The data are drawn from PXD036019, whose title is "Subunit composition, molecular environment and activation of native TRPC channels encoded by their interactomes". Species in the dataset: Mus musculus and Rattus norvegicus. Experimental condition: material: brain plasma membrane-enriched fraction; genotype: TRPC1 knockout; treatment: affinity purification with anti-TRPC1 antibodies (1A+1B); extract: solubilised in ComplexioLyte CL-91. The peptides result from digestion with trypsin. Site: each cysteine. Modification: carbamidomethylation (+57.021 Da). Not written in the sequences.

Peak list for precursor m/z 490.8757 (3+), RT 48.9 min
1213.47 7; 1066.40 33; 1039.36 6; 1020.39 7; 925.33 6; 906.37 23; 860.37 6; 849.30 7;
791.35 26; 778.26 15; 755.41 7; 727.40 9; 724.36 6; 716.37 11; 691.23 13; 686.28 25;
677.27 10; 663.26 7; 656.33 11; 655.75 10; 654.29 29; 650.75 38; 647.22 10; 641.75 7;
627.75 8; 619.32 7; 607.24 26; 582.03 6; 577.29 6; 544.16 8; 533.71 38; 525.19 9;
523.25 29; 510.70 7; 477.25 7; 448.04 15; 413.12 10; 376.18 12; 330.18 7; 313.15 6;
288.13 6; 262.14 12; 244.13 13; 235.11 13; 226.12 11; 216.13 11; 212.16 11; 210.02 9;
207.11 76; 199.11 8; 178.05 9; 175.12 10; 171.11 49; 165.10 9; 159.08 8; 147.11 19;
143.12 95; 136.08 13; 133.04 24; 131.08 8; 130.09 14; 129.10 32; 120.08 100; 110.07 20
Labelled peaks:
y(1) +K: 147.11
y(2) +S(fo): 262.14
y(3) +N: 376.18
y(4) +F: 523.25
y(5) +M: 654.29
y(6) +H: 791.35
y(7) +D: 906.37
y(8) +C: 1066.40
y(8)(2+): 533.71
y(9) +F: 1213.47
y(9)(2+): 607.24
y(10)(2+) +S: 650.75
y(11)(2+) +A: 686.28
b(2) +VA: 171.11
y(1)-H2O: 129.10
y(1)-NH3: 130.09
y(2)-H2O: 244.13
y(8)-NH3(2+): 525.19
y(10)-H2O(2+): 641.75
y(11)-H2O(2+): 677.27
a(2): 143.12
int AS-CO: 131.08
int AS: 159.08
int SF-CO: 207.11
int SF: 235.11
int CDH: 413.12
int CDHM: 544.16
imm H: 110.07
imm F: 120.08
imm C(cam): 133.04
Putative peptide: VASFCDHMFNS(fo)K
P(correct): 90%
Modifications: formylation on S11; Monoisotopic mass: 1469.6068 Da; Error: -1.0 ppm; Share of listed intensity explained: 73%; Bonds covered: 11 of 11; Observed mass: 1469.605 Da; Order not shown by the fragments: none